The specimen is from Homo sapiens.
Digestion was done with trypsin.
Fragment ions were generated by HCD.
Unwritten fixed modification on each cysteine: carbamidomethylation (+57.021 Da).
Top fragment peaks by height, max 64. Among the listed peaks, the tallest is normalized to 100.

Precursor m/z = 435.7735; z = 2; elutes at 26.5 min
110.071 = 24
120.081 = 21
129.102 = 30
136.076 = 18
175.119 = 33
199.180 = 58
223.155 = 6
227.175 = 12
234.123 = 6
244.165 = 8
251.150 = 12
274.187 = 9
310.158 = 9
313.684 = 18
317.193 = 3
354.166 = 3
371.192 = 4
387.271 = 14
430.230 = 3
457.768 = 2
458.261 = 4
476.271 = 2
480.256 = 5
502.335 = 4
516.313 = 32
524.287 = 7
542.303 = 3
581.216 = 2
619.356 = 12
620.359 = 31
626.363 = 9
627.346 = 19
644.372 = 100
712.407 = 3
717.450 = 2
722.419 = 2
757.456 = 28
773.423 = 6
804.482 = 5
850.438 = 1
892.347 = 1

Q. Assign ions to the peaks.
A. y1 175.12, a2 199.18, b2 227.18, y2 274.19, y5-H2O²⁺ 313.68, int. LQE 371.19, y3 387.27, y4 516.31, y5-H2O 626.36, y5-NH3 627.35, y5 644.37, y6 757.46

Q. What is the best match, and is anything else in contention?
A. LLQEIVR
ID confidence: 99%

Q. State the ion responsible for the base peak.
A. Peak at m/z 644.372, assigned y5: the last 5 residues (QEIVR), charge 1+.

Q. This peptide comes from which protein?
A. Protein virilizer homolog (VIRMA, Q69YN4), residues 1157 to 1163.

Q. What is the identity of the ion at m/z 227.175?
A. m/z 227.175 is identified as b2, representing the first 2 residues (LL), charge 1+.